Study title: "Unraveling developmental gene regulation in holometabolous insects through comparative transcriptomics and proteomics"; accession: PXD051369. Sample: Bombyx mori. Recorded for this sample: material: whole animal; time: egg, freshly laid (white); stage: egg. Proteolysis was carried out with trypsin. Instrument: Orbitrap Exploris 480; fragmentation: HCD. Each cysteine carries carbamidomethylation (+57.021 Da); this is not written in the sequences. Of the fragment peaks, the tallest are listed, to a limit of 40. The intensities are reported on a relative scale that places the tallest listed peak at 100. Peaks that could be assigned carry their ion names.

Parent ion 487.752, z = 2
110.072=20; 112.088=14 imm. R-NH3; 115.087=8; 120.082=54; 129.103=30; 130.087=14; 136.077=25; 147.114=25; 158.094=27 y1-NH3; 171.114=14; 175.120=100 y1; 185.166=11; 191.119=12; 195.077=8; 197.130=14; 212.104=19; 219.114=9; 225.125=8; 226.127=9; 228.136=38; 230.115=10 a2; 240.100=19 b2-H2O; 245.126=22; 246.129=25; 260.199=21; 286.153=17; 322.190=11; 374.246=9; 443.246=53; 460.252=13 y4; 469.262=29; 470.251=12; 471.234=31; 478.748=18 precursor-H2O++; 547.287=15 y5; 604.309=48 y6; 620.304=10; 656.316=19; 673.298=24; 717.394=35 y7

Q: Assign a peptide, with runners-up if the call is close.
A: QELGSGLDR
P(correct): 0.99
Lower-ranked matches: none in contention

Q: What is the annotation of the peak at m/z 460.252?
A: Identity of m/z 460.252: y4 - the last 4 residues (GLDR), charge 1+.

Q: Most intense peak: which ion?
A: m/z 175.120 is labelled y1, which refers to the last residue (R), charge 1+.

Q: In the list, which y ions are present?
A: y1, y4, y5, y6 and y7.

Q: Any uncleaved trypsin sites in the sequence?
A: Count: 0.